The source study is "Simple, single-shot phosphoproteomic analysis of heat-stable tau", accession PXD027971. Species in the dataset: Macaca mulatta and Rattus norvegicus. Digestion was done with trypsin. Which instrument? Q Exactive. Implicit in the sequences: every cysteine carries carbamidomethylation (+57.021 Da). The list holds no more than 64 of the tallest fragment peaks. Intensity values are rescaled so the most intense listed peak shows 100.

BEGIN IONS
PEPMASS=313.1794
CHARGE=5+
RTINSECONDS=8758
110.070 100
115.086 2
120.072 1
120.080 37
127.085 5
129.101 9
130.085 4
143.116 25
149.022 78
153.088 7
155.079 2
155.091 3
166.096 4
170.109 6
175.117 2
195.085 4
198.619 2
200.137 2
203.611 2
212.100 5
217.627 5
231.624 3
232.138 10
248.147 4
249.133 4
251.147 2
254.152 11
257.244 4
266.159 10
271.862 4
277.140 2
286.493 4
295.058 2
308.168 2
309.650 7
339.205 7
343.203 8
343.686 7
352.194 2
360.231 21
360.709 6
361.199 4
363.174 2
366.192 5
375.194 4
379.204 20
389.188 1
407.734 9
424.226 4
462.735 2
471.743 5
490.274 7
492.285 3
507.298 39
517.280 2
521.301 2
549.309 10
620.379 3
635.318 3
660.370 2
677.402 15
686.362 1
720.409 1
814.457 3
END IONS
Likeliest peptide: HKTGPNLHGLFGRK
Confidence in the match: 0.99
Modifications: none
Formula: C70H112N24O17
Theoretical neutral mass: 1560.8637 Da
Precursor mass error: -2.0 ppm
Matched intensity: 60%
Bonds covered: 8 of 13
Measured neutral mass: 1560.861 Da
Residues the ladder does not order: H1-K2, T3-G4, P5-N6, G12-K14
Peak identities:
| m/z | ion |
|---|---|
| 360.231 | y3 +GRK |
| 507.298 | y4 +F |
| 254.152 | y4(2+) |
| 620.379 | y5 +L |
| 677.402 | y6 +G |
| 339.205 | y6(2+) |
| 814.457 | y7 +H |
| 407.734 | y7(2+) |
| 266.159 | b2 +HK |
| 424.226 | b4 +TG |
| 635.318 | b6 +PN |
| 471.743 | b9(2+) +LHG |
| 129.101 | y1-H2O |
| 130.085 | y1-NH3 |
| 343.203 | y3-NH3 |
| 490.274 | y4-NH3 |
| 660.370 | y6-NH3 |
| 248.147 | b2-H2O |
| 249.133 | b2-NH3 |
| 203.611 | b4-H2O(2+) |
| 309.650 | b6-NH3(2+) |
| 366.192 | b7-NH3(2+) |
| 462.735 | b9-H2O(2+) |
| 127.085 | int. GP-CO |
| 155.079 | int. GP |
| 195.085 | int. HG |
| 212.100 | int. PN |
| 251.147 | int. LH |
| 308.168 | int. LHG |
| 110.070 | immonium H |
| 120.080 | immonium F |